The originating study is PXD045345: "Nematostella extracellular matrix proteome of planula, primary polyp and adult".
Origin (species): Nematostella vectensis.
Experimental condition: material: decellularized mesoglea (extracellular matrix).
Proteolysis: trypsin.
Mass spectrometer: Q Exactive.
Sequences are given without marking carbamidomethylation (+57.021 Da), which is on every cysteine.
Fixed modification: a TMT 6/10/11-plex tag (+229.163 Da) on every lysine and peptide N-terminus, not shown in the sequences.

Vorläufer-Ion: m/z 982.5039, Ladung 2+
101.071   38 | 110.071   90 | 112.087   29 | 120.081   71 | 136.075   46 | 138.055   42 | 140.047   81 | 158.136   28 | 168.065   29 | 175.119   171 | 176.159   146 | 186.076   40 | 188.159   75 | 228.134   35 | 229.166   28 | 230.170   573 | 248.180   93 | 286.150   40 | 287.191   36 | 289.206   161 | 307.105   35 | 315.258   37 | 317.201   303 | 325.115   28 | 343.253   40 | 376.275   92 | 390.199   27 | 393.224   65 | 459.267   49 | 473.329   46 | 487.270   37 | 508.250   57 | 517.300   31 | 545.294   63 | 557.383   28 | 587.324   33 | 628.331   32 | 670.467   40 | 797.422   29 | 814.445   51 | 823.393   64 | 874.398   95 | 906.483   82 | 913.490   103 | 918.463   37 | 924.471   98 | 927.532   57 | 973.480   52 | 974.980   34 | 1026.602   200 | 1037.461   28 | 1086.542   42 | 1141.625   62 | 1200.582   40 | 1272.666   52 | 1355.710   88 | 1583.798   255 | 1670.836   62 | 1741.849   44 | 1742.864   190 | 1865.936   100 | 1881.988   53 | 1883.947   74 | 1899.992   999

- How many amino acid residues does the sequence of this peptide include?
  15 amino acid residues.

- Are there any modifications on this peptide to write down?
  Yes, namely oxidation on M4.

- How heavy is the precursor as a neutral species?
  M = (m/z − 1.00728) × 2 = 1962.993 Da.

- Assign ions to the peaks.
  175.119 y1, 459.267 y4, 587.324 y5, 814.445 y7, 927.532 y8, 1026.602 y9, 1141.625 y10, 1272.666 y11, 317.201 b1, 545.294 b3, 1037.461 b7, 286.150 y2-NH3, 797.422 y7-NH3, 628.331 y11-NH3^2, 1355.710 y12-CH4SO, 1583.798 y14-CH4SO, 874.398 b6-CH4SO, 1086.542 b8-CH4SO, 289.206 a1, 517.300 a3, 101.071 immonium Q, 112.087 immonium R-NH3, 230.170 tag ion

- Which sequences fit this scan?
  SPMM[Oxidation]MDVLNIQGVQR [90%] / SPMMM[Oxidation]DVLNIQGVQR [5%]